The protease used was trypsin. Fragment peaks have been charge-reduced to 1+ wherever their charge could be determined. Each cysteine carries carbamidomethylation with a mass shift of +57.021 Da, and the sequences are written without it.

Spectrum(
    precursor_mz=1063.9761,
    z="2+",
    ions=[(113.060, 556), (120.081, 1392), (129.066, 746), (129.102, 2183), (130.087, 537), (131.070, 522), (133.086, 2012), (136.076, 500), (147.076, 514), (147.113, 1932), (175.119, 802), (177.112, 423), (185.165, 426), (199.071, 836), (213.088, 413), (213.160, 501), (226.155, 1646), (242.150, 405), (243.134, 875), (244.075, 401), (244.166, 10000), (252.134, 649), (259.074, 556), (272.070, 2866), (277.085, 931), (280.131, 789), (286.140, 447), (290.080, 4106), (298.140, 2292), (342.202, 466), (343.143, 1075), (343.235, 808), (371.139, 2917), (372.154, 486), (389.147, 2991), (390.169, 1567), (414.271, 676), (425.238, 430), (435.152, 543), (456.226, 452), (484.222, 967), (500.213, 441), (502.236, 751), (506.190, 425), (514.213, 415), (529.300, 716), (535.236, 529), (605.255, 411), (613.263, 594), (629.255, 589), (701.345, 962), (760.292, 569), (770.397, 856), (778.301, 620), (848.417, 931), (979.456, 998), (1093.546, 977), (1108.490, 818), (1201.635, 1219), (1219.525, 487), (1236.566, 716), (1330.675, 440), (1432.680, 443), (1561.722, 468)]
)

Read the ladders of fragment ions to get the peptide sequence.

For the precursor at m/z 1063.9761 in charge state 2+, the neutral mass is 2125.938 Da.

y series read C-terminus first; origin at water plus a proton (19.018):
y1 147.113: +128.095 = K
y2 244.166: +97.053 = P
y3 343.235: +99.069 = V
y4 414.271: +71.036 = A
y5 529.300: +115.029 = D
y7 701.345: +172.045 = a mass that would fit D + G
y8 848.417: +147.072 = F
y9 979.456: +131.039 = M
y10 1108.490: +129.034 = E
y11 1236.566: +128.076 = Q
Beyond the last y ion, up to the whole peptide (MH+): 890.38 = unidentified residues

b series, read from the N-terminus, beginning at a proton (1.007):
b2 290.080: +289.073 = a mass that would fit C(+57.02) + E
b3 389.147: +99.067 = V
b4 502.236: +113.089 = L/I
b6 778.301: +276.065 = a mass that would fit E + M(+15.99)

From b 778.301, y 1236.566 and the neutral mass: 113.09 = L/I

From these steps alone: (289.073 Da)VL(276.065 Da)LQEMF(172.045 Da)DAVPK. Any L could be I.

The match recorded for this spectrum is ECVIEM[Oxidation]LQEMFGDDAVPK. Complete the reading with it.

- EC[Carbamidomethyl]: calculated 289.073, observed 289.073
- EM[Oxidation]: calculated 276.078, observed 276.065
- GD: calculated 172.048, observed 172.045
Whole peptide: calculated 2125.937 Da, measured 2125.938.

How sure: 0.99
Peak labels:
244.166,y2
290.080,b2
389.147,b3
371.139,b3-18
272.070,b2-18
129.102,y1-18
147.113,y1
226.155,y2-18
390.169,int. IEM[Oxidation]
120.081,immonium F
979.456,y9
484.222,b4-18
701.345,y7
277.085,int. EM[Oxidation]
848.417,y8
243.134,int. IE
1108.490,y10
343.235,y3
502.236,b4
529.300,y5
1236.566,y11
414.271,y4
778.301,b6
613.263,b5-18
760.292,b6-18
259.074,int. EM[Oxidation]-18
435.152,int. FGDD
130.087,y1-17
213.160,int. VI
1219.525,y11-17
372.154,int. IEM[Oxidation]-18
1561.722,y14-64
342.202,int. VIE
286.140,int. DAV
1432.680,y13-64
185.165,int. VI-28
242.150,int. LQ